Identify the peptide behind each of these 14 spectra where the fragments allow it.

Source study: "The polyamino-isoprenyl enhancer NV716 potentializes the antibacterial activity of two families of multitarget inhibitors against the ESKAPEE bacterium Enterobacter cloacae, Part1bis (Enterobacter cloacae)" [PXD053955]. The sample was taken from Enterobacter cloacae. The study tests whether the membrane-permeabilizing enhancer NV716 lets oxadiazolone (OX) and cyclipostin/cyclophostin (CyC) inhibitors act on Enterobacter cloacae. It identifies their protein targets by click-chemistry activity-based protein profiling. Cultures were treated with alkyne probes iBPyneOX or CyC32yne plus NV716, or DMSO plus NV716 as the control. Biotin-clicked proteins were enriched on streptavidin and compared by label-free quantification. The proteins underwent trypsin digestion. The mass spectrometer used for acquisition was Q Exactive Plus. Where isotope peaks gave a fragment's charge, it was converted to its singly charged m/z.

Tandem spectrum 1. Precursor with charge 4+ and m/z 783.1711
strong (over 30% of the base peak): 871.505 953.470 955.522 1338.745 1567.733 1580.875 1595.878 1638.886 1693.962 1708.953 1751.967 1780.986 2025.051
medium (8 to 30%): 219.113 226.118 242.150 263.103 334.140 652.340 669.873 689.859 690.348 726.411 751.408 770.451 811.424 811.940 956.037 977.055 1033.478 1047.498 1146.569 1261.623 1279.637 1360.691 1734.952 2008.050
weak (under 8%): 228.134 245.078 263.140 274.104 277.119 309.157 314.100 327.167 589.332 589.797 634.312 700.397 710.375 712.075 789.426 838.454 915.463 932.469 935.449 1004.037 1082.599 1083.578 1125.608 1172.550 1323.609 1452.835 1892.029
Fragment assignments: no assignments
Top hit: unknown

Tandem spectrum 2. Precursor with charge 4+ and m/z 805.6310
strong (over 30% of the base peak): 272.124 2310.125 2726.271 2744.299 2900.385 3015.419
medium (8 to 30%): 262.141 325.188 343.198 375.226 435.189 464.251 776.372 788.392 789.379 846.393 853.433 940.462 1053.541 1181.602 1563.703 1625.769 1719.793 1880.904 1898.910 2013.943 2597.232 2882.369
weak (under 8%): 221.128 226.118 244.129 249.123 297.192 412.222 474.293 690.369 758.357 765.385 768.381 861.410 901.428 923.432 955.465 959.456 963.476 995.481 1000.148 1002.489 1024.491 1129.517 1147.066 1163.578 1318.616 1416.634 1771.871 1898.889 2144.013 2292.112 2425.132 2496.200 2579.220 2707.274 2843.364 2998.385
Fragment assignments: y2 262.141; y3 375.226; y4 474.293; y6 690.369; y7 853.433; y8 940.462; y9 1053.541; y10 1181.602; y14(2+) 846.393; b2 272.124; b9 959.456; y8-NH3 923.432; y10-H2O 1163.578; a2 244.129
Top hit: (cam)-VDGVFTADPAKDPSATMYDQLSYSEVLDK
P(correct): 25%

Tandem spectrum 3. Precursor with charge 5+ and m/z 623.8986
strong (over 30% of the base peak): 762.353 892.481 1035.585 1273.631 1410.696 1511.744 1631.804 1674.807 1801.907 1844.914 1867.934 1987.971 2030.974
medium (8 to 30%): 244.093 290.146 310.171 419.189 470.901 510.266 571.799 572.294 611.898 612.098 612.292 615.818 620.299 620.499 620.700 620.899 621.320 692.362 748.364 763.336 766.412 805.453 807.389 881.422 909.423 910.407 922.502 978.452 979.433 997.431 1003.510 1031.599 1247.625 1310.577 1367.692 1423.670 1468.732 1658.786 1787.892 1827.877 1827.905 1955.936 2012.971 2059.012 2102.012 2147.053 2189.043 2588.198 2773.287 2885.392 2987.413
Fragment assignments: no assignments
Top hit: no confident match

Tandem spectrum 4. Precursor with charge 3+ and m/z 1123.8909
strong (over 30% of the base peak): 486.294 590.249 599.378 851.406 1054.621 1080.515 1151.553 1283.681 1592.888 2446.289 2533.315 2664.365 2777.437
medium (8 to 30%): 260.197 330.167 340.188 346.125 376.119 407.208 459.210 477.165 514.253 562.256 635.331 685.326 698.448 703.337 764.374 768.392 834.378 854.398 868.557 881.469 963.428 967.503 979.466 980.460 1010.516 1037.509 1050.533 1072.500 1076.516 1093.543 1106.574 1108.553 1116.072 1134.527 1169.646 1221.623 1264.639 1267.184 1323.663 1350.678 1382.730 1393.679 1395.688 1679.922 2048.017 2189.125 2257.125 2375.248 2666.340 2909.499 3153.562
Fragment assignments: y2 260.197; y4 486.294; y5 599.378; y6 698.448; y8 868.557; y10 1054.621; y11 1169.646; y12 1283.681; y15 1592.888; y16 1679.922; y23 2375.248; y24 2446.289; y25 2533.315; y26 2664.365; y27 2777.437; b3 330.167; b4 459.210; b5 590.249; b6 703.337; b7 834.378; y26-H2O(2+) 1323.663; b6-H2O 685.326; a5 562.256; internal LPE 340.188; internal TDE 346.125; internal DEM 376.119; internal TDEM 477.165
Top hit: ITDEMLMSASETLAGHSPLVNDGEGLVLPELK as its M+3 isotope
P(correct): 90%

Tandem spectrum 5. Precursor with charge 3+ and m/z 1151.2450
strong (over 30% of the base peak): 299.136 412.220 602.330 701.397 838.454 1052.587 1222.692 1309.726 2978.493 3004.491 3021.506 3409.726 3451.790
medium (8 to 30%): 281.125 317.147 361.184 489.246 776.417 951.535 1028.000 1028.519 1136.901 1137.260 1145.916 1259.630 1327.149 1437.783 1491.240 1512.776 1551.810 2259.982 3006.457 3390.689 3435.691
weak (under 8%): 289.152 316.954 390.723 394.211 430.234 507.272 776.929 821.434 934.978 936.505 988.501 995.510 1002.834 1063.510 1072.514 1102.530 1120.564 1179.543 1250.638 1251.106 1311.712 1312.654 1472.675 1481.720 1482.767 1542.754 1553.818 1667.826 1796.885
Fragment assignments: y3 361.184; y4 489.246; y5 602.330; y6 701.397; y7 838.454; y8 951.535; y9 1052.587; y11 1222.692; y12 1309.726; y13 1437.783; y14 1551.810; y14(2+) 776.417; y19(2+) 1028.000; y24(2+) 1327.149; b3 317.147; b4 430.234; b8 936.505; b11 1250.638; b23(2+) 1251.106; y7-NH3 821.434; y27-H2O 3004.491; b3-H2O 299.136; b4-H2O 412.220; b19-NH3(2+) 1063.510; a3 289.152; internal PTK(carb)H 507.272
Top hit: NTTIPTK(carb)HSQVFSTAEDNQSAVTIHVIQGER
P(correct): 45%
Could also be: NTTIPTK(carb)HSQVFSTAEDNQSAVTIHVLQGER (45%)

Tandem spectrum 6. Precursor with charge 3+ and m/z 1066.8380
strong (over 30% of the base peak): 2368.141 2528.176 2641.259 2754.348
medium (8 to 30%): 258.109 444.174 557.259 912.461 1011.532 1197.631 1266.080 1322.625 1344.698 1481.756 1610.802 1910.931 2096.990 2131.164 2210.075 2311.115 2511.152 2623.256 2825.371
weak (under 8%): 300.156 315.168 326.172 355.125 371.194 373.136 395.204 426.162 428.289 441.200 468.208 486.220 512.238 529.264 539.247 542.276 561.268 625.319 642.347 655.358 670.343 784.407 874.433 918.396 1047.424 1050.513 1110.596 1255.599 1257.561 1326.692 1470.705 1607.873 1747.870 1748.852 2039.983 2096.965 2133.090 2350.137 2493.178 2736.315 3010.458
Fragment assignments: y3 395.204; y4 542.276; y5 655.358; y6 784.407; y7 912.461; y8 1011.532; y9 1110.596; y10 1197.631; y11 1344.698; y12 1481.756; y13 1610.802; y14 1747.870; y14(2+) 874.433; y15 1910.931; y16 2039.983; y17 2096.990; y18 2210.075; y19 2311.115; y20 2368.141; y21 2528.176; y22 2641.259; y23 2754.348; y24 2825.371; y25(2+) 1470.705; b3 258.109; b4 373.136; b5 444.174; b6 557.259; b7 670.343; y11-H2O 1326.692; y20-H2O 2350.137; y21-NH3 2511.152; y22-H2O 2623.256; y23-H2O 2736.315; b4-H2O 355.125; b5-H2O 426.162; b6-H2O 539.247; a6 529.264; a7 642.347; internal DAL 300.156; internal QEI 371.194
Top hit: GEADALIC(cam)GTIGEYHEHFSVVQEIFGYR as its M+1 isotope
P(correct): 99%

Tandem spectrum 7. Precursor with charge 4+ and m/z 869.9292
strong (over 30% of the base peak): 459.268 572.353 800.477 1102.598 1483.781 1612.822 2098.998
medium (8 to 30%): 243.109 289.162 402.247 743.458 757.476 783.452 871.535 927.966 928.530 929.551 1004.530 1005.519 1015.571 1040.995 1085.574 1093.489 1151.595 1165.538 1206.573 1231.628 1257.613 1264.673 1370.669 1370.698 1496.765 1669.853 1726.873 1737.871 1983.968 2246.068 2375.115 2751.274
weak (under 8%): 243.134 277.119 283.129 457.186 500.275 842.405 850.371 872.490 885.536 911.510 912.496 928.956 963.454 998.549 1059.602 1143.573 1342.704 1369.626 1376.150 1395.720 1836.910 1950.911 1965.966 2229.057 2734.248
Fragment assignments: y3 289.162; y4 402.247; y5 459.268; y6 572.353; y7 743.458; y8 800.477; y10 928.530; y11 1015.571; y12 1102.598; b2 243.134; b4 500.275; b9 1143.573; b10 1257.613; b11 1370.698; b12 1483.781; b13 1612.822; b14 1669.853; b15 1726.873; b16(2+) 927.966; b17 1983.968; b18 2098.998; b19 2246.068; b20 2375.115; b25 2734.248; y8-NH3 783.452; y10-NH3 911.510; y11-NH3 998.549; y12-NH3 1085.574; b16-H2O 1836.910; b17-H2O 1965.966; b18-H2O(2+) 1040.995; b19-NH3 2229.057; a11 1342.704; internal GGQ 243.109; internal FE 277.119
Top hit: LEKEIETYHNLLEGGQEDFESSGAGK(carb)IGLGGR
P(correct): 90%

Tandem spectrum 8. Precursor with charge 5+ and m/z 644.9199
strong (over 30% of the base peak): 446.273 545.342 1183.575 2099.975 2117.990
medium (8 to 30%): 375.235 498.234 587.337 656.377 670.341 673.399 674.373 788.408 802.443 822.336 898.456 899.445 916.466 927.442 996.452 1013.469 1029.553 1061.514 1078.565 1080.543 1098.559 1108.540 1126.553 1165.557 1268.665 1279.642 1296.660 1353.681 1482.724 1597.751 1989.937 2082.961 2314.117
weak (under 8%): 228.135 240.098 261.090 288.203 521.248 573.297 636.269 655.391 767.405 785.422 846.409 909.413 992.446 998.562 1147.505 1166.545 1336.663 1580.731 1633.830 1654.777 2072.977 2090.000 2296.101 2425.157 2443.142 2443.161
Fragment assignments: y2 288.203; y3 375.235; y4 446.273; y5 545.342; y6 673.399; y7 802.443; y9 998.562; y15 1633.830; b2 228.135; y6-H2O 655.391; y6-NH3 656.377; y7-NH3 785.422; y23-NH3 2425.157; b4-NH3 498.234
Top hit: QVM(cam)VYTHDSIGLGEDGPTHQPVEQVASLR
P(correct): 15%
Could also be: QVMVYTHDSIGLGEDGPTH(cam)QPVEQVASLR (10%)

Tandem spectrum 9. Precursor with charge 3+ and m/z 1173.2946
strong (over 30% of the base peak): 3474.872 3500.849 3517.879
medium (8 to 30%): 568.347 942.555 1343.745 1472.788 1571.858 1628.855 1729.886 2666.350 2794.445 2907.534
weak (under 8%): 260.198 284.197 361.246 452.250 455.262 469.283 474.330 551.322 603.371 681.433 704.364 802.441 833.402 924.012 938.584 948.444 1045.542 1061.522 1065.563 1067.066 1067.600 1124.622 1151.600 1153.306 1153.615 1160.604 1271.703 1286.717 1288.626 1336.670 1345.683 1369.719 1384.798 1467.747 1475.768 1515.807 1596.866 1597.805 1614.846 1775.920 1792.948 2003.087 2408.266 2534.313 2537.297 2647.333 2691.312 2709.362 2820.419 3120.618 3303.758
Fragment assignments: y2 260.198; y3 361.246; y4 474.330; y5 603.371; y8 942.555; y11 1286.717; y12 1343.745; y13 1472.788; y14 1571.858; y23 2709.362; y25(2+) 1475.768; b3 284.197; b5 469.283; b6 568.347; b7 681.433; b10 1067.600; b11 1124.622; b12 1271.703; b13 1384.798; b15 1628.855; b16 1775.920; y24-NH3 2820.419; b5-NH3 452.250; b6-NH3 551.322; parent 3517.879
Top hit: VAIANVLKEEGFIEDFK(carb)VEGDTKPELELTLK
P(correct): 90%

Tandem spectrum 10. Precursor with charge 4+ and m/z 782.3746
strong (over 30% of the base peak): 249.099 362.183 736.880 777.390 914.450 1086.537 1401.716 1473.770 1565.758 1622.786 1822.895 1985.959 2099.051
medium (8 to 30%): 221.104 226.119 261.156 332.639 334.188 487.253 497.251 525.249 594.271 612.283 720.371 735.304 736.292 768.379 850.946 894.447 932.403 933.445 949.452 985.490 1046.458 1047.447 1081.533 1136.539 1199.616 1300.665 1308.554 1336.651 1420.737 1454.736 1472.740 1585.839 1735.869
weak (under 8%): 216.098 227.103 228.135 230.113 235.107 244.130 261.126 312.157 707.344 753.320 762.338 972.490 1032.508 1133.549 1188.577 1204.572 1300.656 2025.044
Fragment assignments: y5(2+) 312.157; y6 720.371; y7 777.390; y8 914.450; y9 985.490; y10 1086.537; y11 1199.616; y12 1300.665; y13 1401.716; y14 1472.740; y14(2+) 736.880; y15 1585.839; b7 753.320; b9 949.452; y14-H2O 1454.736; b6-H2O(2+) 332.639; b7-H2O 735.304; b7-NH3 736.292; b9-NH3 932.403; b10-H2O 1046.458; b10-NH3 1047.447; b12-H2O 1308.554; a2 230.113
Top hit: QEN(deam)ATHAPVDFDTNIATTITAHGPGYIDR
P(correct): 80%

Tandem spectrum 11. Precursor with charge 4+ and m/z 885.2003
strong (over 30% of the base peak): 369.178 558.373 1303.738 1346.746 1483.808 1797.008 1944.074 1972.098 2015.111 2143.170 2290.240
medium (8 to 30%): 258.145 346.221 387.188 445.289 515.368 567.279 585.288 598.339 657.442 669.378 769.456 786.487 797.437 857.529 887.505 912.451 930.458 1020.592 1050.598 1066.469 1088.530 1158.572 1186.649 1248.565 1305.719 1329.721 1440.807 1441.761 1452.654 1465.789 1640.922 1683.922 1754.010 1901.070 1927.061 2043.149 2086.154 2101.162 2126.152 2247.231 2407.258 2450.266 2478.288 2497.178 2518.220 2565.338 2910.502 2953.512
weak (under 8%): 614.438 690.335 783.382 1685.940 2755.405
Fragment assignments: y2 346.221; y3 445.289; y4 558.373; y5 657.442; y6 786.487; y7 857.529; y8 1020.592; y11 1346.746; y12 1483.808; y14 1683.922; y15 1797.008; y16 1944.074; y17 2015.111; y18 2086.154; y19 2143.170; y20 2290.240; y21 2450.266; y24 2755.405; y26 2953.512; b3 258.145; b4 387.188; b6 585.288; b9 930.458; b11 1088.530; b12 1248.565; b14 1452.654; b24 2518.220; y6-NH3 769.456; y11-NH3 1329.721; y12-H2O 1465.789; y16-NH3 1927.061; y19-NH3 2126.152; b4-H2O 369.178; b6-H2O 567.279; b9-H2O 912.451
Top hit: GVTEPTPTFSAC(cam)FGAAFLSLHPTQYAEVLVK(carb)R
P(correct): 85%

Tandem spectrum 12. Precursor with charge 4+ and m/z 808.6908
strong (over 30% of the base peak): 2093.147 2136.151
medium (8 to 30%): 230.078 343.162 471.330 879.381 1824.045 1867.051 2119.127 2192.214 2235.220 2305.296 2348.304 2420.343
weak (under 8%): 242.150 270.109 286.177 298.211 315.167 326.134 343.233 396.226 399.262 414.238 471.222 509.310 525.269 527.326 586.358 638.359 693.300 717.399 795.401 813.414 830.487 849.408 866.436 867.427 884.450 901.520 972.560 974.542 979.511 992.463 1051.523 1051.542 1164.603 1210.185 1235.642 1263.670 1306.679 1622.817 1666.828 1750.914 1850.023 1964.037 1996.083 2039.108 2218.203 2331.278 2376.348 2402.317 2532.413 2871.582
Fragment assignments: y3 343.233; y4 471.330; y5 586.358; y6 717.399; y7 830.487; y8 901.520; y9 972.560; y16 1867.051; y18 2039.108; y19 2136.151; y20 2235.220; y21 2348.304; y22(2+) 1210.185; y23 2532.413; b2 230.078; b3 343.162; b4 471.222; b8 813.414; b9 884.450; y16-NH3 1850.023; y19-NH3 2119.127; y20-NH3 2218.203; y21-NH3 2331.278; y22-NH3 2402.317; y27-H2O 2871.582; b3-NH3 326.134; b8-H2O 795.401; b9-H2O 866.436; b9-NH3 867.427; a3 315.167; internal LQ 242.150; internal PGD 270.109; internal ATL 286.177; internal LAI 298.211; internal EK(carb)I-H2O 396.226; internal TLAI 399.262; internal EK(carb)I 414.238
Top hit: NDLQGATLAIVPGDPERVEK(carb)IAALMDKPVK
P(correct): 85%

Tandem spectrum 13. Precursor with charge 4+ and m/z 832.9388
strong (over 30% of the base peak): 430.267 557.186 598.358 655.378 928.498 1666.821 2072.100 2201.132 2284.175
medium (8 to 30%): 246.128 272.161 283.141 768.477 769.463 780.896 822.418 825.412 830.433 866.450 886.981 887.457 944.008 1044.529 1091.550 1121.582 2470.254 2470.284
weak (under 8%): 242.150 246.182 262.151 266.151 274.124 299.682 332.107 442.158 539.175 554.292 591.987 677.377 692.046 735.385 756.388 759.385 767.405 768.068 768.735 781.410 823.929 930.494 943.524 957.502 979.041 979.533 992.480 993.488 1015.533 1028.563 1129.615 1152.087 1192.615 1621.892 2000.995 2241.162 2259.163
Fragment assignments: y2 246.182; y4 430.267; y6 598.358; y6(2+) 299.682; y7 655.378; y9 928.498; b3 272.161; b14(2+) 780.896; b15(2+) 830.433; b16(2+) 886.981; b17(2+) 943.524; b18(2+) 979.041; b19 2072.100; b20 2201.132; b21(3+) 768.068; y5-H2O(2+) 242.150; b8-H2O 735.385; b21-H2O 2284.175; b22-NH3(2+) 1192.615; internal C(cam)I-CO 246.128; internal PAP 266.151; internal C(cam)I 274.124
Top hit: TVAVHSSADRDLK(carb)HVLLADETVC(cam)IGPAPSVK
P(correct): 35%

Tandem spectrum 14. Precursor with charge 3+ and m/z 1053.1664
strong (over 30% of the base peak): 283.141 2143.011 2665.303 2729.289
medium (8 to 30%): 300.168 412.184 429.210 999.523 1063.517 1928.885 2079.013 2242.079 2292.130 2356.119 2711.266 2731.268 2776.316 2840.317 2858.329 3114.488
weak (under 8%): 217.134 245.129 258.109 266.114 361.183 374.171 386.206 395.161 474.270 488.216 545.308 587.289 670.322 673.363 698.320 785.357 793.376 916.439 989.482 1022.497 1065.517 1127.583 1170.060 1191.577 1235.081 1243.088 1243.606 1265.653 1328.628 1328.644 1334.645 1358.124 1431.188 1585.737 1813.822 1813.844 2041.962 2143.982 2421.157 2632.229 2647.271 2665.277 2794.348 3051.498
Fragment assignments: y3 361.183; y4 474.270; y5 545.308; y6 673.363; y10 1063.517; y11 1191.577; y12 1328.644; y14 1585.737; y14(2+) 793.376; y16 1813.844; y17 1928.885; y18 2041.962; y19 2143.011; y20 2242.079; y21 2356.119; y23 2632.229; y24 2729.289; y25 2858.329; b2 300.168; b3 429.210; y9-NH3 989.482; y10-CH4SO 999.523; y11-CH4SO 1127.583; y11-H2O(2+) 587.289; y19-CH4SO 2079.013; y21-CH4SO 2292.130; y21-NH3(2+) 1170.060; y22-CH4SO 2421.157; y24-CH4SO 2665.277; y24-H2O 2711.266; y25-H2O 2840.317; b2-NH3 283.141; b3-NH3 412.184; b6-NH3 785.357; internal PF-CO 217.134; internal PF 245.129; internal QE 258.109; internal EPF 374.171; internal PFEN 488.216
Top hit: K(carb)QEPFENVTLDVEEQHQGSVM(ox)QALGER
P(correct): 80%
Could also be: (carb)-KQEPFENVTLDVEEQHQGSVM(ox)QALGER (5%)